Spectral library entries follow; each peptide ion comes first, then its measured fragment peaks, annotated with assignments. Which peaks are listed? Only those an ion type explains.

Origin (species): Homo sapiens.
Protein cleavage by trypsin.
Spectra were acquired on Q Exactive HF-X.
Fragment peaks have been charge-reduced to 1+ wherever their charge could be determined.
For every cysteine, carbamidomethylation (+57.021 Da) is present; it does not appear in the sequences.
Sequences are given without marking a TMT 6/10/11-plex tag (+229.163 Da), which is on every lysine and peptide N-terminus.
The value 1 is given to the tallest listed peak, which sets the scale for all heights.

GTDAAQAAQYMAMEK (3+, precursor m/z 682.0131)
230.170 / 1.00 tag ion | 645.341 / 0.79 b5 | 773.399 / 0.75 b6 | 844.436 / 0.65 b7 | 376.275 / 0.59 y1 |
574.304 / 0.43 b4 | 707.396 / 0.39 y4 | 505.317 / 0.37 y2 | 136.076 / 0.36 Imm-Y | 915.473 / 0.29 b8 |
636.358 / 0.23 y3 | 101.071 / 0.21 Imm-Q | 838.436 / 0.18 y5 | 503.266 / 0.17 b3 | 1043.531 / 0.12 b9 |
1206.596 / 0.11 b10 | 1001.501 / 0.11 y6 | 104.053 / 0.09 Imm-M | 258.108 / 0.08 int(DAA) | 102.055 / 0.08 Imm-E |
287.192 / 0.07 b1 | 271.140 / 0.06 int(AAQ) | 617.346 / 0.06 a5 | 745.401 / 0.05 a6
Match probability: 99%

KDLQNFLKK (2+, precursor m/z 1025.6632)
2050.323 / 1.00 precursor | 230.170 / 0.11 tag ion | 702.456 / 0.06 b2 | 1348.873 / 0.05 y7 | 1675.057 / 0.05 b8 |
376.276 / 0.03 y1 | 733.535 / 0.03 y2 | 1463.898 / 0.02 y8 | 587.428 / 0.02 b1 | 1057.642 / 0.02 b5 |
1317.797 / 0.02 b7 | 846.620 / 0.02 y3 | 1016.661 / 0.01 precursor-H2O++ | 1204.714 / 0.01 b6 | 1107.729 / 0.01 y5 |
1647.056 / 0.01 a8 | 993.689 / 0.01 y4 | 1235.787 / 0.01 y6 | 943.598 / 0.01 b4
Match probability: 99%

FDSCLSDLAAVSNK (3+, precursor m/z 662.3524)
230.170 / 1.00 tag ion | 1054.472 / 0.96 b7 | 577.351 / 0.86 y3 | 376.276 / 0.66 y1 | 739.328 / 0.54 b4 |
120.081 / 0.49 Imm-F | 676.420 / 0.24 y4 | 490.319 / 0.24 y2 | 747.458 / 0.21 y5 | 852.413 / 0.13 b5 |
492.265 / 0.10 b2 | 579.298 / 0.09 b3 | 133.043 / 0.08 Imm-C(cam) | 818.494 / 0.07 y6 | 298.140 / 0.04 int(LSD-H2O) |
316.150 / 0.04 int(LSD) | 473.293 / 0.04 y2-NH3
Match probability: 99%

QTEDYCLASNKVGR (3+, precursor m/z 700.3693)
703.346 / 1.00 b4 | 1396.757 / 0.99 y10 | 230.170 / 0.95 tag ion | 1741.876 / 0.46 y13 | 1026.440 / 0.35 b6 |
866.410 / 0.33 b5 | 175.119 / 0.32 y1 | 136.076 / 0.30 Imm-Y | 889.542 / 0.29 y6 | 358.228 / 0.28 b1 |
960.579 / 0.27 y7 | 133.043 / 0.25 Imm-C(cam) | 872.516 / 0.15 y6-NH3 | 588.319 / 0.15 b3 | 1511.783 / 0.13 y11 |
1073.663 / 0.13 y8 | 330.233 / 0.12 a1 | 232.140 / 0.11 y2 | 943.553 / 0.10 y7-NH3 | 1640.828 / 0.08 y12 |
998.444 / 0.08 a6 | 112.087 / 0.08 Imm-R-NH3 | 459.277 / 0.07 b2
Match probability: 99%